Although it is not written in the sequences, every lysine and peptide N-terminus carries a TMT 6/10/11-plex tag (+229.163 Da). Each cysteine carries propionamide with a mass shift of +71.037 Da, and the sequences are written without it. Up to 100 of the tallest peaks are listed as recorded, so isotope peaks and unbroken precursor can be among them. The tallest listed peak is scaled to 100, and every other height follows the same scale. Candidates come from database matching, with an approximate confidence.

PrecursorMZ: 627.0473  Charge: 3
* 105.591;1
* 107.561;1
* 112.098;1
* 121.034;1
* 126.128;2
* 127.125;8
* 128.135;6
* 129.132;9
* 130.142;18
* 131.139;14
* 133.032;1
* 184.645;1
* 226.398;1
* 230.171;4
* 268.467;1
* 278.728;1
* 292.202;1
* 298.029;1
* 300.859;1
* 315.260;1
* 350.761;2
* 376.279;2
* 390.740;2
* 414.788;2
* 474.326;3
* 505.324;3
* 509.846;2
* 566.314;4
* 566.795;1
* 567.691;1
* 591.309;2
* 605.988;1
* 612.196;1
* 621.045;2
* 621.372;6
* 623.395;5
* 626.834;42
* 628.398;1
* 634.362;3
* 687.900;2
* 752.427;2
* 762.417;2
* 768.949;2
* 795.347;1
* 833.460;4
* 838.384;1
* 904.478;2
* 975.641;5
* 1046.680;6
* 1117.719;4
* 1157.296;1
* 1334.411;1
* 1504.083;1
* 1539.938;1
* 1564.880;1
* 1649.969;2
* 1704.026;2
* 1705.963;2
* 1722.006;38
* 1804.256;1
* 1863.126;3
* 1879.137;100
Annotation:
tag reporter 126.128
tag reporter 127.125
tag reporter 128.135
tag reporter 129.132
tag reporter 130.142
tag reporter 131.139
cleaved tag 230.171
a1 315.260
b2(2+) 350.761
y1 376.279
b3(2+) 414.788
y2 505.324
precursor-18(3+) 621.045
precursor-17(3+) 621.372
b7(2+) 623.395
y3 634.362
b8(2+) 687.900
b9(2+) 752.427
y4 762.417
y9(2+) 768.949
y5 833.460
y6 904.478
b4 975.641
b5 1046.680
b6 1117.719
precursor 1879.137
Putative IDs: {"IKQFAAQEEK": "high"}
Mods: only the fixed ones
Chemical formula: C77[13C]12H146N17[15N]3O23
Theoretical neutral mass: 1878.1183 Da
Share of listed intensity explained: 62%
Bond coverage: 9 of 9
Species: Mus musculus
Neutral mass: 1878.120 Da
Residues whose order the peaks leave open: none

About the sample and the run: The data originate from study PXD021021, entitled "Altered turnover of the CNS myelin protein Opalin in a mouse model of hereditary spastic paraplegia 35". Sample origin: Mus musculus. Experimental condition: material: brain myelin; mixed conditions: wild type and FA2H knockout at 6, 13 and 17 months. The peptides result from digestion with trypsin. Tandem mass spectra were obtained on LTQ Orbitrap Velos. Peaks come from MaxQuant's processed lists, in which most multiply charged fragments are given as 1+.